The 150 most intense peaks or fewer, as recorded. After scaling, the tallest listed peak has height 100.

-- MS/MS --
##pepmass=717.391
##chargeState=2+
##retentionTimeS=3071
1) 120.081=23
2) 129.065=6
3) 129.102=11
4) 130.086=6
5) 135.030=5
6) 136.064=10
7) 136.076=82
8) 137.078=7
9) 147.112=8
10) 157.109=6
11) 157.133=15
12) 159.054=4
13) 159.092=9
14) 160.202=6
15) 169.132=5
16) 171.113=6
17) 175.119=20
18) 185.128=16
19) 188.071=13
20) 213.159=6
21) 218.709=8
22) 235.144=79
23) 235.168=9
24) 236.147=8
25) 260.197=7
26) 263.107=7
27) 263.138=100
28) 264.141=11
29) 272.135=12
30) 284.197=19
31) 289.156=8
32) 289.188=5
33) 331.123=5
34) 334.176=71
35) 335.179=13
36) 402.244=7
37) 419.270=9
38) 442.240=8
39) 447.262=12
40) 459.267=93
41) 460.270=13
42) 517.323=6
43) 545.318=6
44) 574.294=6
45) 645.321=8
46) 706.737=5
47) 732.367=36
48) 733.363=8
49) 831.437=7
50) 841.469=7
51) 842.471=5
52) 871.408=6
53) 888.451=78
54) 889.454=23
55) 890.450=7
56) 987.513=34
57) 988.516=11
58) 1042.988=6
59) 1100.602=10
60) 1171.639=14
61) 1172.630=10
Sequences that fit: {"YVALVGVSADGINR": "very high"}
PTMs: none; Elemental formula: C63H104N18O20; Share of listed intensity explained: 79%; Protein's organism: Planoprotostelium fungivorum; Specificity: one end was not made by the enzyme; Residues the ladder does not order: Y1-V2, S8-A9, I12-N13
Interpreted peaks: 263.138 b2+, 459.267 y4+, 136.076 immonium Y, 235.144 a2+, 888.451 y9+, 334.176 b3+, 732.367 y7+, 987.513 y10+, 889.454 y9+ iso1, 175.119 y1+, 284.197 internal VAL, 185.128 internal AL, 157.133 internal AL-CO, 1171.639 y12+, 460.270 y4+ iso1, 335.179 b3+ iso1, 447.262 b4+, 272.135 y2-NH3+, 988.516 y10+ iso1, 264.141 b2+ iso1, 1100.602 y11+, 236.147 a2+ iso1, 442.240 y4-NH3+, 137.078 immonium Y iso1, 402.244 y3+, 831.437 y8+, 890.450 y9+ iso2, 574.294 y5+, 157.109 y1-H2O+, 213.159 internal LV, 171.113 internal VA, 331.123 internal SADG

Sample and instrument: The peptides come from proteins digested with trypsin. Measured on Q Exactive HF.